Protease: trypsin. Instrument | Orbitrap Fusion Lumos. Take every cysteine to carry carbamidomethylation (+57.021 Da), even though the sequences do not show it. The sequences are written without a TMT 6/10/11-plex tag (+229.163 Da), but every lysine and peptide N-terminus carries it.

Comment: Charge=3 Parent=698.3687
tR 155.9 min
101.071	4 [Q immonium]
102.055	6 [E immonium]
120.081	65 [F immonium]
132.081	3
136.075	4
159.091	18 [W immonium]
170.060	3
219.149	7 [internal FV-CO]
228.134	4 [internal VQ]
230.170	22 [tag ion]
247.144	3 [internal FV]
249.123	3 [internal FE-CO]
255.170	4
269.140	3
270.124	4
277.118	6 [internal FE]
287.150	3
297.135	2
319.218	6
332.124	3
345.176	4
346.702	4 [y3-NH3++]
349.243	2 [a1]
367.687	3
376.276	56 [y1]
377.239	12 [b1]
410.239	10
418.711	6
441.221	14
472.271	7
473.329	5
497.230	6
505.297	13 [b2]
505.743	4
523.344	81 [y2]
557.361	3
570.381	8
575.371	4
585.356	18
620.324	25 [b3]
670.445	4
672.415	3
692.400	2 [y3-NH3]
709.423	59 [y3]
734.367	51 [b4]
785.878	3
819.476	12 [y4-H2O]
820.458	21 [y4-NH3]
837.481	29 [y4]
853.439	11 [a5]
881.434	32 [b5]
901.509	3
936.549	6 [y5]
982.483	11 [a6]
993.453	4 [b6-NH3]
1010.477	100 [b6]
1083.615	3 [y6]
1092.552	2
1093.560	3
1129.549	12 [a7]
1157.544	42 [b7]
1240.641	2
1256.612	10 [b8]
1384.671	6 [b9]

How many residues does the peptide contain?
12 residues long.

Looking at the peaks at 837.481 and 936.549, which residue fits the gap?
Subtraction gives 99.068, which matches the residue mass of valine (V) (99.068).

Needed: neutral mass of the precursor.
Multiplying (m/z − 1.00728) by 3 gives a neutral mass of 2092.084 Da.

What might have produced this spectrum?
FQDNFEFVQWFK
Posterior probability: 0.99

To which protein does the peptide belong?
End-binding protein 1 (MAPRE1, A0ABI7ZAR0), residues 101 to 112.

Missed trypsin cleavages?
Missed sites: 0.

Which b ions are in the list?
b1, b2, b3, b4, b5, b6, b7, b8 and b9.

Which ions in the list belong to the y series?
y1, y2, y3, y4, y5 and y6.